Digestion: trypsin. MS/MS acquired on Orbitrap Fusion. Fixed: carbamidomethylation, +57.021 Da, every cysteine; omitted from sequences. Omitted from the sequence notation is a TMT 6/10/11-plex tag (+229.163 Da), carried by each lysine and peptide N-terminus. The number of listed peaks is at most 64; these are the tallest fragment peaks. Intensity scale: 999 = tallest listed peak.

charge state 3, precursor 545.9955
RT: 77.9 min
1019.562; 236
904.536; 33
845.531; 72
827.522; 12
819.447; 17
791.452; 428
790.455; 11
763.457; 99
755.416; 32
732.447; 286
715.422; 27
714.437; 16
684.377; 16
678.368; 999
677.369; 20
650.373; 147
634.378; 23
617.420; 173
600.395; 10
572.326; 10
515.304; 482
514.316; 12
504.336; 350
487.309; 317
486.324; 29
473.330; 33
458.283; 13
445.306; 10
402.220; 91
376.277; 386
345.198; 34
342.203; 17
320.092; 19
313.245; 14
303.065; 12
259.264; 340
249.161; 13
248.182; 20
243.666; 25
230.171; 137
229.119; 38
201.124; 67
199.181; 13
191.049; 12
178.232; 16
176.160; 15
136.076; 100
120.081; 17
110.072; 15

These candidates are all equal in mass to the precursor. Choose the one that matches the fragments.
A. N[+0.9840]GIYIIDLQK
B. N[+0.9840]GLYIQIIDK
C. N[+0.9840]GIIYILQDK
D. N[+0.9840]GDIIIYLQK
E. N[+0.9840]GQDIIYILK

Candidate A, N[+0.9840]GIYIIDLQK. The b and y ion matches total 12 for A, 7 for B, 8 for C, 6 for D and 3 for E.

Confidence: 99%
Identified fragments: 376.277 [y1 +K]; 504.336 [y2 +Q]; 617.420 [y3 +L]; 732.447 [y4 +D]; 845.531 [y5 +I]; 345.198 [b1 +N[+0.9840]]; 402.220 [b2 +G]; 515.304 [b3 +I]; 678.368 [b4 +Y]; 791.452 [b5 +I]; 904.536 [b6 +I]; 1019.562 [b7 +D]; 486.324 [y2-H2O]; 600.395 [y3-NH3]; 714.437 [y4-H2O]; 715.422 [y4-NH3]; 827.522 [y5-H2O]; 487.309 [a3]; 650.373 [a4]; 763.457 [a5]; 201.124 [internal ID-CO]; 229.119 [internal ID]; 342.203 [internal IID]; 136.076 [imm. Y]; 230.171 [cleaved tag]